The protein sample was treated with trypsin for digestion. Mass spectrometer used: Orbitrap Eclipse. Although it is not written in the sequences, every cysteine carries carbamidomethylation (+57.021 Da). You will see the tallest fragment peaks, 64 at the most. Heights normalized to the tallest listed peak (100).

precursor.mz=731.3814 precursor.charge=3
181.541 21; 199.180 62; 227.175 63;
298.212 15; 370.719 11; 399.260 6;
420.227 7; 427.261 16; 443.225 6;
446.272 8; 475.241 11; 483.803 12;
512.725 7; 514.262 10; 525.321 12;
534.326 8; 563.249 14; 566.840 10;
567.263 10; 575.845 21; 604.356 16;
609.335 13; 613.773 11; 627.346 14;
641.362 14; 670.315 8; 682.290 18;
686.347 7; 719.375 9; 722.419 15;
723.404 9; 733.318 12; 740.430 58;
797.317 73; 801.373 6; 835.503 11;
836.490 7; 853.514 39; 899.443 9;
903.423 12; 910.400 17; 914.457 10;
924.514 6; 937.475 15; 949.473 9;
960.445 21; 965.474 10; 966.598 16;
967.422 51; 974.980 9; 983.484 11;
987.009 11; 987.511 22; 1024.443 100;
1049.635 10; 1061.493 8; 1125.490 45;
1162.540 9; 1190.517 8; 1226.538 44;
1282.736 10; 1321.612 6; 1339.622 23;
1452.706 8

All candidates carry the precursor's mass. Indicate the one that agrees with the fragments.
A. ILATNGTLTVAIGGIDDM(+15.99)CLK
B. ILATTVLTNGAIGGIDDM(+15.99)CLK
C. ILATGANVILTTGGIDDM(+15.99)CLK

Choice C (ILATGANVILTTGGIDDM(+15.99)CLK). The number of matched b and y ions is 13 for A, 13 for B and 24 for C.

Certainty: 99%
Assignments: 199.180 a2 | 227.175 b2 | 298.212 b3 | 399.260 b4 | 420.227 y3 | 512.725 y9++ | 563.249 y10++ | 567.263 y4 | 613.773 y11++ | 641.362 b7 | 670.315 y12++ | 682.290 y5 | 722.419 b8-H2O | 723.404 b8-NH3 | 733.318 y6-CH4SO | 740.430 b8 | 797.317 y6 | 835.503 b9-H2O | 836.490 b9-NH3 | 853.514 b9 | 903.423 y8-CH4SO | 910.400 y7 | 960.445 y9-CH4SO | 966.598 b10 | 967.422 y8 | 974.980 y19-NH3++ | 983.484 y19++ | 1024.443 y9 | 1049.635 b11-H2O | 1061.493 y10-CH4SO | 1125.490 y10 | 1162.540 y11-CH4SO | 1226.538 y11 | 1282.736 b14 | 1321.612 y12-H2O | 1339.622 y12 | 1452.706 y13